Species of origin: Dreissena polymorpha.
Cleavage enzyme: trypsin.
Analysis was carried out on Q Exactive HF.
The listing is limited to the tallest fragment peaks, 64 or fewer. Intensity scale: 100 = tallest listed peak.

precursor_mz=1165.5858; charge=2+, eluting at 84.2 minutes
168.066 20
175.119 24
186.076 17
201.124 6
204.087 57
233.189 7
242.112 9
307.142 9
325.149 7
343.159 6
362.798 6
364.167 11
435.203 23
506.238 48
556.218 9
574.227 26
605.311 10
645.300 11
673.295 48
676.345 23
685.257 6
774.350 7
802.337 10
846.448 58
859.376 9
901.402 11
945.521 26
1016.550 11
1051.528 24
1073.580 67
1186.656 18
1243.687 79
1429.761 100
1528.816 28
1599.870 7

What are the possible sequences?
VEPGSTC[+57.0215]AVWGLGAVGLAVAAGC[+57.0215]K
Assignment confidence: confident
Competing matches: nothing close

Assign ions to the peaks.
1429.761 = y15; 1243.687 = y14; 1073.580 = y12; 846.448 = y9; 506.238 = y5; 1528.816 = y16; 574.227 = internal PGSTC[+57.0215]A; 945.521 = y10; 1051.528 = y22++; 676.345 = y7; 435.203 = y4; 1186.656 = y13; 364.167 = y3; 901.402 = b9; 1016.550 = y11; 802.337 = b8; 605.311 = y6; 307.142 = y2; 242.112 = internal PGS; 774.350 = a8; 1599.870 = y17; 201.124 = a2; 343.159 = internal PGST

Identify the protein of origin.
S-(hydroxymethyl)glutathione dehydrogenase (DPMN_032745, A0A9D4M778), residues 191 to 214.

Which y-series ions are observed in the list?
y2, y3, y4, y5, y6, y7, y9, y10, y11, y12, y13, y14, y15, y16, y17 and y22.